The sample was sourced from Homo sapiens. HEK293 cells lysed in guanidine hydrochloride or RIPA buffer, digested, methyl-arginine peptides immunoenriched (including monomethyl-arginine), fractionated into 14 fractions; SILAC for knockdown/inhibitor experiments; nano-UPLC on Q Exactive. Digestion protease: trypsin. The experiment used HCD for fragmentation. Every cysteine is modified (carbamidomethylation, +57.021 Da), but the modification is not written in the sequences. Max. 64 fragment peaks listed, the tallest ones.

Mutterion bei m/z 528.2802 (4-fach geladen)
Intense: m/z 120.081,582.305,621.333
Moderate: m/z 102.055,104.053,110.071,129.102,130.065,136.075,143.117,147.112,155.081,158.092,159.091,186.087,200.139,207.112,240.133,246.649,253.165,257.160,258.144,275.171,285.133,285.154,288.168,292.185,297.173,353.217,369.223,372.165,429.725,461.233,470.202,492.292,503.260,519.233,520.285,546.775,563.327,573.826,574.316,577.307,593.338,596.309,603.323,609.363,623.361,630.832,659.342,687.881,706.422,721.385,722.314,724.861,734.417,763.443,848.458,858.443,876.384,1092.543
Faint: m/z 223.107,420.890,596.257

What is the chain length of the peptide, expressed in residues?
18 amino acid residues.

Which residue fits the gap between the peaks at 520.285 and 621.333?
For a gap of 101.048, the match is threonine (T), with residue mass 101.048.

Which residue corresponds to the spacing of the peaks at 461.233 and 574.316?
The gap comes to 113.083. The residue that fits is leucine or isoleucine (L/I), residue mass 113.084.

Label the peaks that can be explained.
m/z 102.055: E immonium
m/z 110.071: H immonium
m/z 120.081: F immonium
m/z 129.102: y1-H2O
m/z 136.075: Y immonium
m/z 147.112: y1
m/z 158.092: int NA-CO
m/z 186.087: int NA
m/z 253.165: b2-NH3
m/z 257.160: y2-H2O
m/z 258.144: y2-NH3
m/z 275.171: y2
m/z 285.133: int FH
m/z 285.154: int NAV
m/z 372.165: int SFH
m/z 429.725: y7(2+)
m/z 461.233: y4
m/z 492.292: a4
m/z 503.260: y8(2+)
m/z 519.233: int SFHF
m/z 520.285: b4
m/z 546.775: y9(2+)
m/z 574.316: y5
m/z 593.338: a5
m/z 596.309: y10(2+)
m/z 603.323: b5-H2O
m/z 621.333: b5
m/z 706.422: a6
m/z 721.385: y6
m/z 734.417: b6
m/z 848.458: b7
m/z 858.443: y7
m/z 1092.543: y9

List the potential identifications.
LRSYTLNAVSFHFLGEQK (almost certain)

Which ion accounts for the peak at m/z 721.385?
At m/z 721.385 the ion is y6, which denotes the last 6 residues (FLGEQK), charge 1+.

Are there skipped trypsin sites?
Cleavage was missed after R2, for a total of 1.

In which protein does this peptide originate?
DNA polymerase delta catalytic subunit (POLD1, P28340), residues 469 to 486.